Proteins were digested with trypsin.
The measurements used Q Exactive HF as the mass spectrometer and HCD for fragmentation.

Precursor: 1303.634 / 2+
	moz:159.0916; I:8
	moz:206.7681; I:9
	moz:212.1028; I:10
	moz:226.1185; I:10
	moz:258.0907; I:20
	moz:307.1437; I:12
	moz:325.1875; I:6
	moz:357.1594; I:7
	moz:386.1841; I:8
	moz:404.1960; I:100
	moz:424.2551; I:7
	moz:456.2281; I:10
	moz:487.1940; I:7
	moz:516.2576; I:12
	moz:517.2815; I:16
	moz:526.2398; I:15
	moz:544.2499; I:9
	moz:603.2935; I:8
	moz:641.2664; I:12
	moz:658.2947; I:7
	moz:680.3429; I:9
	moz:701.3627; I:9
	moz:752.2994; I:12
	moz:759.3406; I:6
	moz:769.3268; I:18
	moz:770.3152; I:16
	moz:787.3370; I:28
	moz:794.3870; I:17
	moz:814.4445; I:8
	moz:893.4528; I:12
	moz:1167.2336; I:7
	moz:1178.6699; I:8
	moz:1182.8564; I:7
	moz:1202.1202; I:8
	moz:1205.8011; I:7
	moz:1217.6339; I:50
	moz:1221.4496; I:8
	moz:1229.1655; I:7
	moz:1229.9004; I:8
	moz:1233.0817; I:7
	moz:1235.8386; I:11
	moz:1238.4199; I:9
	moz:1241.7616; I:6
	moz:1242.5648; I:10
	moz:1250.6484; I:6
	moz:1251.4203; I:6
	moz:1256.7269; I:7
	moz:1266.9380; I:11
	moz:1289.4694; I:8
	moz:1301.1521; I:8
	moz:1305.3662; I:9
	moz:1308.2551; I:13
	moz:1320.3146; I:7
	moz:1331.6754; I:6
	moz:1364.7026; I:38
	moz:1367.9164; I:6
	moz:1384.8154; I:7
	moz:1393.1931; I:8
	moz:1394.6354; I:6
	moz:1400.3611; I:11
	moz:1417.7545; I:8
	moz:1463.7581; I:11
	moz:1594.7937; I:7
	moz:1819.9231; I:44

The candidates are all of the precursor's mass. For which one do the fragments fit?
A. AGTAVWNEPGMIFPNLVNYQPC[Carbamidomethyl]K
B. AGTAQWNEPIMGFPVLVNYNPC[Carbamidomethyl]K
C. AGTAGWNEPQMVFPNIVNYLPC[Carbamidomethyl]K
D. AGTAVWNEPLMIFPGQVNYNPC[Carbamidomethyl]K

Candidate C: AGTAGWNEPQMVFPNIVNYLPC[Carbamidomethyl]K. For the b and y ions, the match counts are 2 for A, 2 for B, 14 for C and 2 for D.

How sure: very high
Explained peaks: W immonium = 159.0916 | b3-H2O = 212.1028 | internal-PQ = 226.1185 | internal-PC[Carbamidomethyl] = 258.0907 | y2 = 307.1437 | internal-PNI = 325.1875 | internal-PQM = 357.1594 | y3-H2O = 386.1841 | y3 = 404.1960 | internal-PNIV = 424.2551 | internal-PQMV = 456.2281 | internal-GWNE = 487.1940 | a6 = 516.2576 | y4 = 517.2815 | b6-H2O = 526.2398 | b6 = 544.2499 | internal-PQMVF = 603.2935 | b7-NH3 = 641.2664 | b7 = 658.2947 | y5 = 680.3429 | internal-PNIVNY = 701.3627 | a8 = 759.3406 | b8-H2O = 769.3268 | b8-NH3 = 770.3152 | b8 = 787.3370 | y6 = 794.3870 | y7 = 893.4528 | y10 = 1217.6339 | b12 = 1242.5648 | y11 = 1364.7026 | y12 = 1463.7581 | y15 = 1819.9231